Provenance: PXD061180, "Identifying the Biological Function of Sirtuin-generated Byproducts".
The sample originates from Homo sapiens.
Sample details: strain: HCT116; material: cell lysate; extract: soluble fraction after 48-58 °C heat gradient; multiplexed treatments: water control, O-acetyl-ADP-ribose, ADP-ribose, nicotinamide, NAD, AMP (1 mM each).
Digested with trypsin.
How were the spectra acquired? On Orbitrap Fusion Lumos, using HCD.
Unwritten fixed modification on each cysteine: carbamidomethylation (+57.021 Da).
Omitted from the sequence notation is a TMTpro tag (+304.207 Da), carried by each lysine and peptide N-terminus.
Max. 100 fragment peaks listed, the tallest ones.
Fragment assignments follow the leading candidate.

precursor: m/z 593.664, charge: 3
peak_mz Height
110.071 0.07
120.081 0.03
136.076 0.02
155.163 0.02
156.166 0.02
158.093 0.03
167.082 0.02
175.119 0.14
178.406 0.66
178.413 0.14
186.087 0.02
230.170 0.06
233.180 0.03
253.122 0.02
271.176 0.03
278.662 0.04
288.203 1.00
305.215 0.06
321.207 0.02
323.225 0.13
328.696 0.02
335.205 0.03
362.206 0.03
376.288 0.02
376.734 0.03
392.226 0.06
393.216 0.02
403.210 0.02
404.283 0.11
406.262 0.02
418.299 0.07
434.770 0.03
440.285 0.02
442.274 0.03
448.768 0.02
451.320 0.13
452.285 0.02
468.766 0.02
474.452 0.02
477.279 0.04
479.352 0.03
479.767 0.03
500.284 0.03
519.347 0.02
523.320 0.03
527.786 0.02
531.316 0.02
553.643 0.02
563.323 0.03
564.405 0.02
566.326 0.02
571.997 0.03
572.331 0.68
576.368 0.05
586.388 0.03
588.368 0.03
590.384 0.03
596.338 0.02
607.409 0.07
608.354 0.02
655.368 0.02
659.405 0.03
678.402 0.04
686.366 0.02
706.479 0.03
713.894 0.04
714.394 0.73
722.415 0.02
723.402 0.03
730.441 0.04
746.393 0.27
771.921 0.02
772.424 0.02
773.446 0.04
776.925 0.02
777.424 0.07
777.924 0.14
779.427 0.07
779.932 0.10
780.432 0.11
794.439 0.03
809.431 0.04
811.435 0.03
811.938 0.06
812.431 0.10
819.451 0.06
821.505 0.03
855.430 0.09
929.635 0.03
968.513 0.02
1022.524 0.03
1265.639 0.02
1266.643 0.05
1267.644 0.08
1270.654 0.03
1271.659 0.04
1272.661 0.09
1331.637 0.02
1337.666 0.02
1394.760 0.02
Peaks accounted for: 175.119: y1 | 288.203: y2 | 500.284: y4 | 328.696: y5++ | 393.216: y6++ | 406.262: b1 | 519.347: b2 | 576.368: b3 | 723.402: b4 | 794.439: b5 | 746.393: b11++ | 158.093: y1-NH3 | 271.176: y2-NH3 | 855.430: y7-NH3 | 968.513: y8-NH3 | 659.405: b4-CH4SO | 730.441: b5-CH4SO | 572.331: precursor-CH4SO+++ | 305.215: whole tag
Proposed sequence: TLGM(+15.99)AISERPDLR
Posterior probability: 99%
Formula: C69[13C]7H132N20[15N]2O24S | Share of listed intensity explained: 36% | Bonds covered: 10 of 12 | Neutral mass: 1777.970 Da | Order taken from the database: I6-S7, P10-D11